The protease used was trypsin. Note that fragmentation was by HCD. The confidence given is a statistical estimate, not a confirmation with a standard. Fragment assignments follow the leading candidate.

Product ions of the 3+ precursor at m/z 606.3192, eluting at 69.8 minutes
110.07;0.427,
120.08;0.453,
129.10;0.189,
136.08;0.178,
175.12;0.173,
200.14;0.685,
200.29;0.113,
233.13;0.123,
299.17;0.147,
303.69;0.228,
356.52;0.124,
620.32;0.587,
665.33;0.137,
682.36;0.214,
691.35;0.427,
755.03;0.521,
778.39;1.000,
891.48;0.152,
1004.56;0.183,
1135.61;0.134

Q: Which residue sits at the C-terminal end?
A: The residue is arginine (R).

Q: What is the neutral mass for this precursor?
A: Take the m/z, subtract 1.00728, multiply what remains by 3, and you get 1815.936 Da.

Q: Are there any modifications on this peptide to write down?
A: No, none to report.

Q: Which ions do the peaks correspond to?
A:
ion	m/z
y1	175.12
y5	620.32
y6	691.35
y7	778.39
y8	891.48
y9	1004.56
y10	1135.61
b3	299.17
b7	682.36
b7-NH3	665.33
a2	200.14

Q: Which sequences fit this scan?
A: NIANPTAMLLSASNMLR (99%)

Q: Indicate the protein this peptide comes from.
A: Isocitrate dehydrogenase [NAD] subunit beta, mitochondrial (IDH3B, O43837, Homo sapiens), residues 318 to 334.

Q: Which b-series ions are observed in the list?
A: b3 and b7.

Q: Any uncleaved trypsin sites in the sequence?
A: There are none.

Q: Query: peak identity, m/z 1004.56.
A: The annotation at m/z 1004.56 is y9, which stands for the last 9 residues (LLSASNMLR), charge 1+.